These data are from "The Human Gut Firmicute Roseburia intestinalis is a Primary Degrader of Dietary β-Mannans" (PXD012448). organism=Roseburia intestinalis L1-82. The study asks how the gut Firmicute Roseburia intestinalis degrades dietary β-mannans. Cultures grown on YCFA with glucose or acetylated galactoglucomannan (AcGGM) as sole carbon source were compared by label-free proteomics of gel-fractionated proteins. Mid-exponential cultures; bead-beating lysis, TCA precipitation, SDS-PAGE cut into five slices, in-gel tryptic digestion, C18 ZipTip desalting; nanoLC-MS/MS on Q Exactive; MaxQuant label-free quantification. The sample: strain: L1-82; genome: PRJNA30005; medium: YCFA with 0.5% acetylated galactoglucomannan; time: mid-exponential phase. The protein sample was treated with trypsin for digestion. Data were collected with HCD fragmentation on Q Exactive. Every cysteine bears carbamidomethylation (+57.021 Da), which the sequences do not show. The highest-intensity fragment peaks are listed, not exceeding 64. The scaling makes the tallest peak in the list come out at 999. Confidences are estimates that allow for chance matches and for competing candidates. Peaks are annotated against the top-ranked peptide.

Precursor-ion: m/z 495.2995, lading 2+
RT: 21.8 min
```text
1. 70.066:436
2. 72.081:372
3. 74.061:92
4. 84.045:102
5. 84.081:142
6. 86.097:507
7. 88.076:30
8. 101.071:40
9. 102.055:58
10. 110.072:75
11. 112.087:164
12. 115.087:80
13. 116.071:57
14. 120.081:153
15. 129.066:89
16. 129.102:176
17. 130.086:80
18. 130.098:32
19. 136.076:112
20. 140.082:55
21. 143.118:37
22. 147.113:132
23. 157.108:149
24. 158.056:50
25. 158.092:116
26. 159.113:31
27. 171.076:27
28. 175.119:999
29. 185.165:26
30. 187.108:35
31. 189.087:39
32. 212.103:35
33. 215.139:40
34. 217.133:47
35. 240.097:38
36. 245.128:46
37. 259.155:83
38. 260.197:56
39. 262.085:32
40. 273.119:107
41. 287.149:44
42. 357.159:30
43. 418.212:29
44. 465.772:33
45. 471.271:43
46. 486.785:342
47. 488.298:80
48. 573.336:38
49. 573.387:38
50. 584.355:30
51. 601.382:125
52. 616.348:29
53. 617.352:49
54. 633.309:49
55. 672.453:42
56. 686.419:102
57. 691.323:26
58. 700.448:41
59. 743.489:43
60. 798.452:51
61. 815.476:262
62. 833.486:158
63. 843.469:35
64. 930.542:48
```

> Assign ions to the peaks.
72.081 V immonium, 86.097 L/I immonium, 112.087 R-NH3 immonium, 120.081 F immonium, 157.108 y1-H2O, 158.092 y1-NH3, 175.119 y1, 273.119 y2-NH3, 287.149 b2-NH3, 471.271 b4-NH3, 486.785 precursor-NH3++, 488.298 b4, 573.336 y5, 573.387 a5, 584.355 b5-NH3, 601.382 b5, 672.453 a6, 686.419 y6, 700.448 b6, 798.452 b7-NH3, 815.476 b7, 833.486 y7

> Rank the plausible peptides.
RFLAIVDR
Confidence in the match: almost certain
Not ruled out: none

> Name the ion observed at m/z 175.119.
m/z 175.119 is assigned as y1, that is, the last residue (R), charge 1+.

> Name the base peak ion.
The identity of the m/z 175.119 peak is y1: the last residue (R), charge 1+.